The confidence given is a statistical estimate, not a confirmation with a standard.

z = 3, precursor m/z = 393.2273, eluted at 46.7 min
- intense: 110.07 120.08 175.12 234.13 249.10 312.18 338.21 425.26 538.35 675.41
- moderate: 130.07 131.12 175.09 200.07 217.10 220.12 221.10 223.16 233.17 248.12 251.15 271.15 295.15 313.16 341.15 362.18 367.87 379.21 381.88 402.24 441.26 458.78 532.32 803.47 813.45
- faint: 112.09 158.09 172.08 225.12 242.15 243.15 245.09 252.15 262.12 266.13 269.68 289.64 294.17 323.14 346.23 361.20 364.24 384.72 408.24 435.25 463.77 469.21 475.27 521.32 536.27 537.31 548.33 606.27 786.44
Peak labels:
* 110.07 = H immonium
* 112.09 = R-NH3 immonium
* 120.08 = F immonium
* 158.09 = y1-NH3
* 175.12 = y1
* 223.16 = int. HL-CO
* 234.13 = a2
* 242.15 = int. LQ
* 245.09 = b2-NH3
* 251.15 = int. HL
* 262.12 = b2
* 266.13 = int. QH
* 269.68 = y4++
* 294.17 = y2-H2O
* 295.15 = y2-NH3
* 312.18 = y2
* 338.21 = y5++
* 364.24 = int. HLL
* 379.21 = int. LQH
* 402.24 = y6++
* 408.24 = y3-NH3
* 425.26 = y3
* 458.78 = y7++
* 521.32 = y4-NH3
* 532.32 = y8++
* 538.35 = y4
* 675.41 = y5
* 786.44 = y6-NH3
* 803.47 = y6
Peptide call: NFLQHLLHR
Probability: 99%
Calculated monoisotopic mass: 1176.6516 Da
Precursor error: +7.2 ppm
Backbone bonds with an ion: 8 of 8
From protein: E3 ubiquitin-protein ligase RNF166 (RNF166, Q96A37)
Residues: 199-207
Organism: Homo sapiens
Residues whose order the peaks leave open: none

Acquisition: The sample was prepared from Homo sapiens. Spectra were acquired by HCD fragmentation.